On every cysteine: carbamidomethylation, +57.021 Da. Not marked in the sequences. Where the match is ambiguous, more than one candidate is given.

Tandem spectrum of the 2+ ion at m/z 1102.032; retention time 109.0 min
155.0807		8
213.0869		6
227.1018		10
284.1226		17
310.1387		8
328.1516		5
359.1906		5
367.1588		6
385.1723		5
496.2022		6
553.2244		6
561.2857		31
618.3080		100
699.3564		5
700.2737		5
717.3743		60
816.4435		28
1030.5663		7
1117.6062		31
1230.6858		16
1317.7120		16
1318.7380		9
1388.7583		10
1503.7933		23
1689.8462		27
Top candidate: GPETEGEDASLSTLVVGPSETK [high]
Molecular formula: C92H151N23O39 | Explained intensity: 97% | Cleavages seen: 14 of 21 | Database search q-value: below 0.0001 | From protein: Rab11 family-interacting protein 5 (RAB11FIP5, F7AFF0) | Organism: Macaca mulatta | Measured neutral mass: 2202.049 Da
Matched peaks: 155.0807 -> b2+ | 227.1018 -> internal PE | 284.1226 -> b3+ | 310.1387 -> internal PET-H2O | 328.1516 -> internal PET | 359.1906 -> y3-H2O+ | 367.1588 -> b4-H2O+ | 385.1723 -> b4+ | 496.2022 -> b5-H2O+ | 553.2244 -> b6-H2O+ | 561.2857 -> y5+ | 618.3080 -> y6+ | 699.3564 -> y7-H2O+ | 700.2737 -> b7+ | 717.3743 -> y7+ | 816.4435 -> y8+ | 1030.5663 -> y10+ | 1117.6062 -> y11+ | 1230.6858 -> y12+ | 1317.7120 -> y13+ | 1388.7583 -> y14+ | 1503.7933 -> y15+ | 1689.8462 -> y17+

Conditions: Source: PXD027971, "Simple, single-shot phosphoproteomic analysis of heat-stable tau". The study covers Macaca mulatta and Rattus norvegicus. Conditions of this sample: material: dorsolateral prefrontal cortex; time: 19.5 years of age; age group: aged, low tau phosphorylation; extract: heat-stable fraction, total lysate (unenriched). Proteins were digested with trypsin. Instrument: Q Exactive.